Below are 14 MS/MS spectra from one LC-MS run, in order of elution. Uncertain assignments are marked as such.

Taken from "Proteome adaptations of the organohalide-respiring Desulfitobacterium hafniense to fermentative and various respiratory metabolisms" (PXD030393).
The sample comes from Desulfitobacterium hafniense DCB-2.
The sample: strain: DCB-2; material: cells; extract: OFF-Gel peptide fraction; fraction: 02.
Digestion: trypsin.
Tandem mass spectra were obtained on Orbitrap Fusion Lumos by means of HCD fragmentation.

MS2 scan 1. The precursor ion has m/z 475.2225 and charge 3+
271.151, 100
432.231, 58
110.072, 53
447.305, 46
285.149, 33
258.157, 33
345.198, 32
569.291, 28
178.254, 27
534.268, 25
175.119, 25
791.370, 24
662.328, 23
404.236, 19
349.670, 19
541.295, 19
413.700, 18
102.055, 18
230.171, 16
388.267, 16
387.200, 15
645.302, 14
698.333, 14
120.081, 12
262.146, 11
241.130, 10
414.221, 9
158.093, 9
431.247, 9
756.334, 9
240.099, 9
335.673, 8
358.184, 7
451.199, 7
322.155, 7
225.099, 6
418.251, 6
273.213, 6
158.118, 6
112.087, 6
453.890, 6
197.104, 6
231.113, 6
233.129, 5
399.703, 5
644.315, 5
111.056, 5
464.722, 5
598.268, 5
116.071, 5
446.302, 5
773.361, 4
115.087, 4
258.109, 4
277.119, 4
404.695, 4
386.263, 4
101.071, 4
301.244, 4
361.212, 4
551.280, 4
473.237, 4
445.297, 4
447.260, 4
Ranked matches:
1. [+229.1629]-DSHEQFEM[+15.9949]R	0.75
Fragment assignments: 101.071 = imm. Q; 102.055 = imm. E; 110.072 = imm. H; 112.087 = imm. R-17; 120.081 = imm. F; 158.093 = y1-17; 175.119 = y1; 197.104 = SH-28 internal; 225.099 = SH internal; 230.171 = whole tag; 240.099 = EQ-18 internal; 258.109 = EQ internal; 258.157 = y2-64; 277.119 = FE internal; 285.149 = b3^2; 322.155 = y2; 345.198 = b1; 349.670 = b4^2; 387.200 = y3-64; 404.236 = a2; 404.695 = b5-18^2; 413.700 = b5^2; 414.221 = b2-18; 432.231 = b2; 451.199 = y3; 453.890 = parent-64^3; 534.268 = y4-64; 541.295 = a3; 551.280 = b3-18; 569.291 = b3; 598.268 = y4; 662.328 = y5-64; 698.333 = b4; 791.370 = y6-64

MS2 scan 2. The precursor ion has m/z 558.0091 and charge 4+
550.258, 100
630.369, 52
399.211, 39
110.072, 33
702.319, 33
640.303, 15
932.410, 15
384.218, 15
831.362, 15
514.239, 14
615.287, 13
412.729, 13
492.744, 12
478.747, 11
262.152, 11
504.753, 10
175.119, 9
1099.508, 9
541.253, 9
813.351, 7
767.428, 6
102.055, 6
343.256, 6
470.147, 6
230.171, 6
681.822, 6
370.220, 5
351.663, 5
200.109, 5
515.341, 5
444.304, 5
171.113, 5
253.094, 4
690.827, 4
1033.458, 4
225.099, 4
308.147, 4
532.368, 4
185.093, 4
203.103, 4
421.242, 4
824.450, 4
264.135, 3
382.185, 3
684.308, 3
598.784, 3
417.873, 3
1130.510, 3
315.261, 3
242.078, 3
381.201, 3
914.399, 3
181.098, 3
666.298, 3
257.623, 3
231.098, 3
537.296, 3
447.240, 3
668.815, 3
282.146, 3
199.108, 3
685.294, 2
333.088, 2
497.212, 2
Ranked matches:
1. [+229.1629]-ITADHGC[+57.0215]DPTTESTDHSR	0.99
Intensity explained: 90% | Protein match: Phosphopentomutase (deoB, B8FPN5) | Protein's organism: Desulfitobacterium hafniense | Peptide ends: one end was not made by the enzyme
Fragment assignments: 102.055 = imm. E; 110.072 = imm. H; 171.113 = PT-28 internal; 175.119 = y1; 181.098 = PT-18 internal; 185.093 = TT-18 internal; 199.108 = PT internal; 200.109 = y3^2; 203.103 = TT internal; 225.099 = HS internal; 230.171 = whole tag; 231.098 = TE internal; 253.094 = DH internal; 257.623 = y4^2; 262.152 = y2; 308.147 = y5^2; 315.261 = a1; 333.088 = GC[+57.0215]D internal; 343.256 = b1; 351.663 = y6^2; 381.201 = y3-18; 382.185 = y3-17; 384.218 = b5^2; 399.211 = y3; 412.729 = b6^2; 444.304 = b2; 470.147 = DHGC[+57.0215] internal; 492.744 = b7^2; 497.212 = y4-17; 514.239 = y4; 515.341 = b3; 541.253 = b8-18^2; 550.258 = b8^2; 598.784 = b9^2; 615.287 = y5; 630.369 = b4; 640.303 = b10-18^2; 684.308 = y6-18; 685.294 = y6-17; 690.827 = b11-18^2; 702.319 = y6; 767.428 = b5; 813.351 = y7-18; 824.450 = b6; 831.362 = y7; 914.399 = y8-18; 932.410 = y8; 1033.458 = y9; 1099.508 = b8; 1130.510 = y10

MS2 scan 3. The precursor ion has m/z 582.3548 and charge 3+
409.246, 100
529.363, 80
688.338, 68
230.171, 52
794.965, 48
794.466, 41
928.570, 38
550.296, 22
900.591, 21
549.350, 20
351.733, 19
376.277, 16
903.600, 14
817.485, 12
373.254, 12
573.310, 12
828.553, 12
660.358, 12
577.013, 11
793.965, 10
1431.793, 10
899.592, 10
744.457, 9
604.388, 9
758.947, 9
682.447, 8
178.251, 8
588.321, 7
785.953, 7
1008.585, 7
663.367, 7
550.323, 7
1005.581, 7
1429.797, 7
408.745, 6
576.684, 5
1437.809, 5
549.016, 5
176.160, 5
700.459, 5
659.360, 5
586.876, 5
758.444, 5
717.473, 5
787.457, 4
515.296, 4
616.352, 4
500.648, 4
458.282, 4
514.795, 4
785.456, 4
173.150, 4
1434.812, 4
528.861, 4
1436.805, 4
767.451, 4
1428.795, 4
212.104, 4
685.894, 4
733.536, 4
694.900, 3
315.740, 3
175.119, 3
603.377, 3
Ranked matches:
1. [+229.1629]-K[+229.1629]DDPNLK[+100.0160]K[+229.1629]	0.90
Intensity explained: 32% | Protein match: Lipoprotein (Dhaf_1485, B8FP12) | Protein's organism: Desulfitobacterium hafniense
Fragment assignments: 230.171 = whole tag; 351.733 = b2^2; 376.277 = y1; 409.246 = b3^2; 514.795 = b5^2; 515.296 = b5^2 isotope; 576.684 = parent-17^3; 577.013 = parent-17^3 isotope; 604.388 = y2; 717.473 = y3; 817.485 = b3; 928.570 = y5

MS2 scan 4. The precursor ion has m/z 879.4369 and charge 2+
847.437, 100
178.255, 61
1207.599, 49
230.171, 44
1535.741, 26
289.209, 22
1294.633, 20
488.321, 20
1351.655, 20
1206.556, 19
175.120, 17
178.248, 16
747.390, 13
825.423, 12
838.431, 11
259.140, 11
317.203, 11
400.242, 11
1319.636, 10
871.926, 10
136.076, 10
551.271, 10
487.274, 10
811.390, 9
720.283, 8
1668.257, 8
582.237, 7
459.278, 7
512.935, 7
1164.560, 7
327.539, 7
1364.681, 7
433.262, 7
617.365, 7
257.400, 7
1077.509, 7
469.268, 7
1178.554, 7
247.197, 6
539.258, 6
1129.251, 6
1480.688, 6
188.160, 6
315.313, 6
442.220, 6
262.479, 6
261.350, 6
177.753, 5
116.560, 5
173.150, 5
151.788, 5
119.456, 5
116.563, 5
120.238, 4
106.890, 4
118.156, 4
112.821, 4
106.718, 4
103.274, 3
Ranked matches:
1. [+229.1629]-SM[+15.9949]SPYSNEELVTR	0.99
Intensity explained: 55% | Protein match: Ferrous iron transport protein B (Dhaf_0292, B8G0U1) | Protein's organism: Desulfitobacterium hafniense | Peptide ends: one end was not made by the enzyme
Fragment assignments: 136.076 = imm. Y; 175.120 = y1; 230.171 = whole tag; 259.140 = y2-17; 289.209 = a1; 317.203 = b1; 400.242 = b2-64; 487.274 = b3-64; 488.321 = y4; 551.271 = b3; 617.365 = y5; 720.283 = PYSNEE internal; 747.390 = b5-64; 811.390 = b5; 847.437 = parent-64^2; 1077.509 = b8-64; 1206.556 = b9-64; 1207.599 = y10; 1294.633 = y11; 1319.636 = b10-64

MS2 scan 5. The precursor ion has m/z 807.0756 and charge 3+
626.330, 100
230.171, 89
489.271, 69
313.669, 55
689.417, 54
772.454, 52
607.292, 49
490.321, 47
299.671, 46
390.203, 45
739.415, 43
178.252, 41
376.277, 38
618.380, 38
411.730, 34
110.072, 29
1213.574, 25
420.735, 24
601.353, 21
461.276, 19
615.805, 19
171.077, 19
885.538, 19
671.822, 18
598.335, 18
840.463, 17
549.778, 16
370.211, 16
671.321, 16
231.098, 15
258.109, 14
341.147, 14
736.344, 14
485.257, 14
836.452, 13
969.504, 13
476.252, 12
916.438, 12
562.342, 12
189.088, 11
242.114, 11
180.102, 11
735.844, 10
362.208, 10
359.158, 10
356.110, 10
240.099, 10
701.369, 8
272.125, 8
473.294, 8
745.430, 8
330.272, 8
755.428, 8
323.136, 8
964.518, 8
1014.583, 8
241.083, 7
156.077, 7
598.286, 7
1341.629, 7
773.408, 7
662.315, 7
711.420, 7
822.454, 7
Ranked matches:
1. [+229.1629]-C[+57.0215]VHLTEEDQEIM[+15.9949]AQNK[+229.1629]	0.99
Intensity explained: 79% | Protein match: 5-methylthioadenosine/S-adenosylhomocysteine deaminase (mtaD, B8FRL9) | Protein's organism: Desulfitobacterium hafniense | Peptide ends: one end was not made by the enzyme
Fragment assignments: 110.072 = imm. H; 230.171 = whole tag; 231.098 = TE internal; 240.099 = QE-18 internal; 258.109 = QE internal; 313.669 = b3^2; 362.208 = a1; 370.211 = b4^2; 376.277 = y1; 390.203 = b1; 411.730 = b5-18^2; 420.735 = b5^2; 461.276 = a2; 473.294 = y2-17; 476.252 = b6-18^2; 485.257 = b6^2; 489.271 = b2; 490.321 = y2; 549.778 = b7^2; 598.286 = b8-18^2; 598.335 = a3; 601.353 = y3-17; 607.292 = b8^2; 618.380 = y3; 626.330 = b3; 662.315 = b9-18^2; 671.321 = b9^2; 671.822 = b9^2 isotope; 689.417 = y4; 711.420 = a4; 735.844 = b10^2; 736.344 = b10^2 isotope; 739.415 = b4; 772.454 = y5-64; 822.454 = b5-18; 836.452 = y5; 840.463 = b5; 885.538 = y6-64; 969.504 = b6; 1014.583 = y7-64; 1213.574 = b8; 1341.629 = b9

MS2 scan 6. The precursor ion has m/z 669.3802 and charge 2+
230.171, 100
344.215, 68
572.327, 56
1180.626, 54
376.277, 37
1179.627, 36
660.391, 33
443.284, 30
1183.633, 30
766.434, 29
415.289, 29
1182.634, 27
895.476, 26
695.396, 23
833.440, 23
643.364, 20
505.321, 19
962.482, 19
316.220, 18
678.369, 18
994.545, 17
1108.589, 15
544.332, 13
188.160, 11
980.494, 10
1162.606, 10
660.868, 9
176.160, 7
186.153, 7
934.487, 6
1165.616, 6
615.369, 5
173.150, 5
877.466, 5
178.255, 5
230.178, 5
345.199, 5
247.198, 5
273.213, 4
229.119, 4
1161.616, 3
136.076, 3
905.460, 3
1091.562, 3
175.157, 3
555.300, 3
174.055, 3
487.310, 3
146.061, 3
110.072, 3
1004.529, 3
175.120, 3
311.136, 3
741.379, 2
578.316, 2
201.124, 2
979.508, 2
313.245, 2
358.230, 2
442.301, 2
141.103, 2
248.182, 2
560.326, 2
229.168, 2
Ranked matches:
1. [+229.1629]-NVEAW[+3.9949]EK[+229.1629]	0.90
Intensity explained: 64% | Protein match: Leucine--tRNA ligase (leuS, B8FUR3) | Protein's organism: Desulfitobacterium hafniense
Fragment assignments: 201.124 = VE-28 internal; 229.119 = VE internal; 230.171 = whole tag; 316.220 = a1; 344.215 = b1; 376.277 = y1; 415.289 = a2; 443.284 = b2; 487.310 = y2-18; 505.321 = y2; 544.332 = a3; 555.300 = b3-17; 572.327 = b3; 615.369 = a4; 643.364 = b4; 660.868 = parent-17^2; 678.369 = y3-17; 695.396 = y3; 766.434 = y4; 833.440 = b5; 877.466 = y5-18; 895.476 = y5; 934.487 = a6; 962.482 = b6; 994.545 = y6

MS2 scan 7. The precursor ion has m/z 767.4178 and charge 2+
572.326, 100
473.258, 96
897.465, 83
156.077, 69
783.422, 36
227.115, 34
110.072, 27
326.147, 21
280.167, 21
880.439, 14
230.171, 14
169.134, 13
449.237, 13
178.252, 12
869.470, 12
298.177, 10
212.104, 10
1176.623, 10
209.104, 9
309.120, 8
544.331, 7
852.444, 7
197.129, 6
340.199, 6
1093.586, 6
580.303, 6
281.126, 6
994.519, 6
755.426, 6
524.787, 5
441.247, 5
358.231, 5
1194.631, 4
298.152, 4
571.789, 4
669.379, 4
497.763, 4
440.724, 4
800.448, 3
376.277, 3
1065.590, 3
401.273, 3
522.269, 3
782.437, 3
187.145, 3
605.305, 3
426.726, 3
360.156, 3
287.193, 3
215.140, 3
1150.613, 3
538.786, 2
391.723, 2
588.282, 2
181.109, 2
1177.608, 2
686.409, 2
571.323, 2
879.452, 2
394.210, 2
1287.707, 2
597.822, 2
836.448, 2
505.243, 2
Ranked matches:
1. [+229.1629]-GADVPNNPVTIAH	0.99
Intensity explained: 83% | Protein match: Peptidase M24 (Dhaf_4587, B8FWU0) | Protein's organism: Desulfitobacterium hafniense | Peptide ends: one end was not made by the enzyme
Fragment assignments: 110.072 = imm. H; 156.077 = y1; 169.134 = VP-28 internal; 187.145 = TI-28 internal; 197.129 = VP internal; 209.104 = y2-18; 212.104 = PN internal; 215.140 = TI internal; 227.115 = y2; 230.171 = whole tag; 280.167 = PVT-18 internal; 287.193 = b1; 298.177 = PVT internal; 326.147 = PNN internal; 340.199 = y3; 358.231 = b2; 441.247 = y4; 473.258 = b3; 522.269 = PNNPV internal; 544.331 = a4; 572.326 = b4; 669.379 = b5; 755.426 = a6; 783.422 = b6; 869.470 = a7; 879.452 = b7-18; 880.439 = b7-17; 897.465 = b7; 994.519 = b8; 1065.590 = a9; 1093.586 = b9; 1177.608 = b10-17; 1194.631 = b10

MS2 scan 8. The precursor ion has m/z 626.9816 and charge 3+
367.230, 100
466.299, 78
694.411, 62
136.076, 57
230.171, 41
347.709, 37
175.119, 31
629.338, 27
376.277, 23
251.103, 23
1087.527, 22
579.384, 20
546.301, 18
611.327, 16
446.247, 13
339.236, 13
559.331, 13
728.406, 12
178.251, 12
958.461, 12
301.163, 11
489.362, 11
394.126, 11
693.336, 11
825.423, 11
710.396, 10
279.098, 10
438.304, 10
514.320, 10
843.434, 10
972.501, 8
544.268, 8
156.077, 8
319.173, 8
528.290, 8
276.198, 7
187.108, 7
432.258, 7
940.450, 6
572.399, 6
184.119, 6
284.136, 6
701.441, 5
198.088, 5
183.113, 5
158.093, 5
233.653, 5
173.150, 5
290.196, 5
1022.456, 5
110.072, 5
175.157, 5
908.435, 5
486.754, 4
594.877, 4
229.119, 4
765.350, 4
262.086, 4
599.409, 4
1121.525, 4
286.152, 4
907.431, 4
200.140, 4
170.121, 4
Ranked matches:
1. [+229.1629]-HVLDYDDVM[+31.9898]NLQR	0.90
Intensity explained: 64% | Protein match: Protein translocase subunit SecA (secA, Q24MT3) | Protein's organism: Desulfitobacterium hafniense
Fragment assignments: 110.072 = imm. H; 136.076 = imm. Y; 158.093 = y1-17; 175.119 = y1; 184.119 = b1^2; 229.119 = LD internal; 230.171 = whole tag; 233.653 = b2^2; 251.103 = DY-28 internal; 279.098 = DY internal; 286.152 = y2-17; 290.196 = b3^2; 339.236 = a1; 347.709 = b4^2; 367.230 = b1; 394.126 = DYD internal; 438.304 = a2; 466.299 = b2; 486.754 = b6^2; 544.268 = b7^2; 579.384 = b3; 693.336 = y5; 694.411 = b4; 907.431 = y7; 972.501 = b6; 1022.456 = y8; 1087.527 = b7

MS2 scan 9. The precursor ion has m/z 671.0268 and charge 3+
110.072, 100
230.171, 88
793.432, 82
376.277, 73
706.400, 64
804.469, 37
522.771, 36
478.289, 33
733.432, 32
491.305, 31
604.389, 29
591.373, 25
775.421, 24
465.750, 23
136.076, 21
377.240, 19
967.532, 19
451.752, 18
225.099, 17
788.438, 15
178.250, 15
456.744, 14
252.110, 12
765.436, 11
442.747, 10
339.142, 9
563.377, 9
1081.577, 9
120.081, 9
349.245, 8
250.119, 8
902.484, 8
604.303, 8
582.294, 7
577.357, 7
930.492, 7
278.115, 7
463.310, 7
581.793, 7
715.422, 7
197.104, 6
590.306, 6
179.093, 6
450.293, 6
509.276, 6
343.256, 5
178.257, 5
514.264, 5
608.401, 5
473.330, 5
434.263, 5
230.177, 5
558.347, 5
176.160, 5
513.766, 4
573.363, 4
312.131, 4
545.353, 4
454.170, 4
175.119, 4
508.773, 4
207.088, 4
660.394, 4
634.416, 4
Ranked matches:
1. [+229.1629]-FTIN[+0.9840]SHNYAELDK[+229.1629]	0.99
Intensity explained: 84% | Protein match: Mycofactocin maturase MftC (Dhaf_3352, B8G2M0) | Protein's organism: Desulfitobacterium hafniense
Fragment assignments: 110.072 = imm. H; 120.081 = imm. F; 136.076 = imm. Y; 197.104 = SH-28 internal; 207.088 = SH-18 internal; 225.099 = SH internal; 230.171 = whole tag; 250.119 = NY-28 internal; 252.110 = HN internal; 278.115 = NY internal; 339.142 = SHN internal; 349.245 = a1; 376.277 = y1; 377.240 = b1; 450.293 = a2; 454.170 = N[+0.9840]SHN internal; 456.744 = b6-18^2; 465.750 = b6^2; 478.289 = b2; 491.305 = y2; 513.766 = b7-18^2; 514.264 = b7-18^2 isotope; 522.771 = b7^2; 563.377 = a3; 573.363 = b3-18; 591.373 = b3; 604.303 = b8^2; 604.389 = y3; 706.400 = b4; 715.422 = y4-18; 733.432 = y4; 765.436 = a5; 775.421 = b5-18; 793.432 = b5; 804.469 = y5; 930.492 = b6; 967.532 = y6; 1081.577 = y7

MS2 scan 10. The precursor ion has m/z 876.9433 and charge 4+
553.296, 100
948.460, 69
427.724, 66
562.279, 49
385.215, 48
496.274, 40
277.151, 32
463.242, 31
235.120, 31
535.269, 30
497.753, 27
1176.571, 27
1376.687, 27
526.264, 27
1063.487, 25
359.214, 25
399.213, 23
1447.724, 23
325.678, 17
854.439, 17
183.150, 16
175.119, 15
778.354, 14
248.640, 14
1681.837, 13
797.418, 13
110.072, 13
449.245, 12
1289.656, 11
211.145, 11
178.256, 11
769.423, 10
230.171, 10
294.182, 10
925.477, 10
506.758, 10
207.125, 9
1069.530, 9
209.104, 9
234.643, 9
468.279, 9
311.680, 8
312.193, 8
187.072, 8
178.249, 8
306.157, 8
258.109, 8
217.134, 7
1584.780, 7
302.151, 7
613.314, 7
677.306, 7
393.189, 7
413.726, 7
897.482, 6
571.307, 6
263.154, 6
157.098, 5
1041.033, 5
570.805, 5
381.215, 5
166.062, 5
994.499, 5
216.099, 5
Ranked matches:
1. [+229.1629]-EHGPFGASGVGEAPLTSPHASIIN[+0.9840]GITDAC[+57.0215]GVR	0.99
Intensity explained: 87% | Protein match: Aldehyde oxidase and xanthine dehydrogenase molybdopterin binding (Dhaf_3146, B8G1B6) | Protein's organism: Desulfitobacterium hafniense
Fragment assignments: 110.072 = imm. H; 157.098 = GV internal; 175.119 = y1; 183.150 = PL-28 internal; 187.072 = GE internal; 207.125 = PH-28 internal; 209.104 = HA internal; 211.145 = PL internal; 216.099 = GAS internal; 230.171 = whole tag; 235.120 = PH internal; 248.640 = b2^2; 258.109 = GEA internal; 277.151 = b3^2; 294.182 = PLT-18 internal; 302.151 = GPF internal; 306.157 = PHA internal; 312.193 = PLT internal; 325.678 = b4^2; 359.214 = b1; 393.189 = SPHA internal; 399.213 = b5^2; 427.724 = b6^2; 463.242 = b7^2; 468.279 = a2; 496.274 = b2; 497.753 = b8-18^2; 506.758 = b8^2; 526.264 = b9-18^2; 535.269 = b9^2; 553.296 = b3; 562.279 = y5; 613.314 = b11^2; 677.306 = y6; 769.423 = a5; 778.354 = y7; 797.418 = b5; 854.439 = b6; 897.482 = a7; 925.477 = b7; 948.460 = y9; 994.499 = b8-18; 1063.487 = y10; 1069.530 = b9; 1176.571 = y11; 1289.656 = y12; 1376.687 = y13; 1447.724 = y14; 1584.780 = y15; 1681.837 = y16

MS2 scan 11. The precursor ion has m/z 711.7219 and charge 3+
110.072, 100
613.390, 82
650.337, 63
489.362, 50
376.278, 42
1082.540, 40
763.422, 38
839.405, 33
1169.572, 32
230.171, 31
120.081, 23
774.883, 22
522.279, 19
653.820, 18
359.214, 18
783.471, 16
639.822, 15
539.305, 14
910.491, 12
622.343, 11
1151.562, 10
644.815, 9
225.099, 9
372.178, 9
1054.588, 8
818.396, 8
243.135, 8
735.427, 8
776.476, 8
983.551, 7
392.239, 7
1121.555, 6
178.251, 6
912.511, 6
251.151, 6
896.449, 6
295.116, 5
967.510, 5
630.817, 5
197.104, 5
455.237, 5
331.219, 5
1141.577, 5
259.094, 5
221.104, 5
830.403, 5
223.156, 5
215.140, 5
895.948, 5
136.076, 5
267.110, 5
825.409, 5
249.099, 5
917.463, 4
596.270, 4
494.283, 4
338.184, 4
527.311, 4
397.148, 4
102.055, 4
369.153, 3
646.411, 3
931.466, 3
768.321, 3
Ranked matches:
1. [+229.1629]-ADIC[+57.0215]EVFGVHGLETK[+229.1629]	0.30
Fragment assignments: 102.055 = imm. E; 110.072 = imm. H; 120.081 = imm. F; 230.171 = whole tag; 376.278 = y1; 776.476 = y5; 818.396 = b5; 917.463 = b6; 1121.555 = b8

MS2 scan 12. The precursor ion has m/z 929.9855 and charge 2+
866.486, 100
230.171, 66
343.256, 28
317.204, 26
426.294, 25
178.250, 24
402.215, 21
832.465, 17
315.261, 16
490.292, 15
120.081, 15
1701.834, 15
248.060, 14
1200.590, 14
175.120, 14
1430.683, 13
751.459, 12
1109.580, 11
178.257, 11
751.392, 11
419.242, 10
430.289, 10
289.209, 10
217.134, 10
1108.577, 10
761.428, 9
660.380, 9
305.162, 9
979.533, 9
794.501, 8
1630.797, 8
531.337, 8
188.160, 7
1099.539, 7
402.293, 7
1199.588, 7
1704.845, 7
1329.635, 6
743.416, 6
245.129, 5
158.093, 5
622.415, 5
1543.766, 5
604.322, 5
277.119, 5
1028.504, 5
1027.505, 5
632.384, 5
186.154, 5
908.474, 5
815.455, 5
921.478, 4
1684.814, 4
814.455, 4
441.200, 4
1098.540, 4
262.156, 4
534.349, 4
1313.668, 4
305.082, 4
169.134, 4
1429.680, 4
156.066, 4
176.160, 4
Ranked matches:
1. [+229.1629]-SLTETAFEFGQPFR	0.99
Intensity explained: 44% | Protein match: Methyltransferase domain-containing protein (Dhaf_4259, B8FUJ4) | Protein's organism: Desulfitobacterium hafniense | Peptide ends: one end was not made by the enzyme
Fragment assignments: 120.081 = imm. F; 158.093 = y1-17; 175.120 = y1; 230.171 = whole tag; 289.209 = a1; 305.162 = y2-17; 317.204 = b1; 402.215 = y3-17; 402.293 = a2; 419.242 = y3; 430.289 = b2; 531.337 = b3; 604.322 = y5; 632.384 = a4; 660.380 = b4; 743.416 = b5-18; 751.392 = y6; 761.428 = b5; 814.455 = b6-18; 832.465 = b6; 921.478 = parent-17^2; 979.533 = b7; 1027.505 = y8; 1028.504 = y8 isotope; 1098.540 = y9; 1108.577 = b8; 1109.580 = b8 isotope; 1199.588 = y10; 1429.680 = y12

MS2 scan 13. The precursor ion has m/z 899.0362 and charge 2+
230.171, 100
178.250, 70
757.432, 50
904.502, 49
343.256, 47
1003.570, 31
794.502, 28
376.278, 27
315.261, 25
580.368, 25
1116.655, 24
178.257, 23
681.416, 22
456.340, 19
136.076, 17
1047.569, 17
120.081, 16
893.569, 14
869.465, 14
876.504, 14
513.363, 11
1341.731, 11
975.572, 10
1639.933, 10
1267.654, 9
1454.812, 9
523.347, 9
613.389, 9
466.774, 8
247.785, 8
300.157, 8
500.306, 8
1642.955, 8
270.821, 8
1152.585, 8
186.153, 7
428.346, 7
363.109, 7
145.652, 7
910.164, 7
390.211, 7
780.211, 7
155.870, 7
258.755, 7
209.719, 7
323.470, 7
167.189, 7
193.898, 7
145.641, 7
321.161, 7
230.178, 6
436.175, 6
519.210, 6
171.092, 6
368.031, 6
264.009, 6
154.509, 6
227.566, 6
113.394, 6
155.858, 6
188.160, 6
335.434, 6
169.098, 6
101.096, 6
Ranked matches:
1. [+229.1629]-LLGEDFVLTGFK[+229.1629]	0.99
Intensity explained: 58% | Protein match: Arsenate reductase and related (Dhaf_2269, B8FST9) | Protein's organism: Desulfitobacterium hafniense | Peptide ends: one end was not made by the enzyme
Fragment assignments: 120.081 = imm. F; 230.171 = whole tag; 300.157 = LGE internal; 315.261 = a1; 343.256 = b1; 376.278 = y1; 428.346 = a2; 456.340 = b2; 513.363 = b3; 523.347 = y2; 580.368 = y3; 681.416 = y4; 757.432 = b5; 794.502 = y5; 876.504 = a6; 893.569 = y6; 904.502 = b6; 975.572 = a7; 1003.570 = b7; 1116.655 = b8; 1341.731 = y10; 1454.812 = y11

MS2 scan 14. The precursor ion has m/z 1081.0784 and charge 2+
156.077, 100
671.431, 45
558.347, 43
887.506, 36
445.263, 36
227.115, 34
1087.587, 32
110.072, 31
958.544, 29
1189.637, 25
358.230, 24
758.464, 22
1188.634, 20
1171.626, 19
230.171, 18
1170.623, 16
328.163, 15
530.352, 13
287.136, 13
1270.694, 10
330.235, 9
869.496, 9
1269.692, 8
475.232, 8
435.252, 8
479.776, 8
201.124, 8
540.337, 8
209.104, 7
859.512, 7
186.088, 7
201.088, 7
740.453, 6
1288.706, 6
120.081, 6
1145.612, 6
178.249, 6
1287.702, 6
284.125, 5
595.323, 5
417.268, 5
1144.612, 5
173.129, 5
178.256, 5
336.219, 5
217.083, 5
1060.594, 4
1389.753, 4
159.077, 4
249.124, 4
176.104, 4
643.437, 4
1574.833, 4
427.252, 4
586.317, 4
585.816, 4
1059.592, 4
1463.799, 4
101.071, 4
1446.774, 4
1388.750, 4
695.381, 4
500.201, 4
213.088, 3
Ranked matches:
1. [+229.1629]-QSIISEAETVTGQLFTAH	0.99
Intensity explained: 90% | Protein match: Aconitate hydratase domain protein (Dhaf_1133, B8FZW9) | Protein's organism: Desulfitobacterium hafniense | Peptide ends: one end was not made by the enzyme
Fragment assignments: 101.071 = imm. Q; 110.072 = imm. H; 120.081 = imm. F; 156.077 = y1; 159.077 = TG internal; 173.129 = SI-28 internal; 186.088 = GQ internal; 201.088 = EA internal; 201.124 = SI internal; 209.104 = y2-18; 217.083 = SE internal; 227.115 = y2; 230.171 = whole tag; 249.124 = FT internal; 287.136 = TGQ internal; 328.163 = y3; 330.235 = a1; 358.230 = b1; 417.268 = a2; 427.252 = b2-18; 445.263 = b2; 475.232 = y4; 530.352 = a3; 540.337 = b3-18; 558.347 = b3; 643.437 = a4; 671.431 = b4; 740.453 = b5-18; 758.464 = b5; 859.512 = a6; 869.496 = b6-18; 887.506 = b6; 958.544 = b7; 1059.592 = a8; 1060.594 = a8 isotope; 1087.587 = b8; 1170.623 = b9-18; 1171.626 = b9-18 isotope; 1188.634 = b9; 1189.637 = b9 isotope; 1269.692 = b10-18; 1270.694 = b10-18 isotope; 1287.702 = b10; 1288.706 = b10 isotope; 1388.750 = b11; 1389.753 = b11 isotope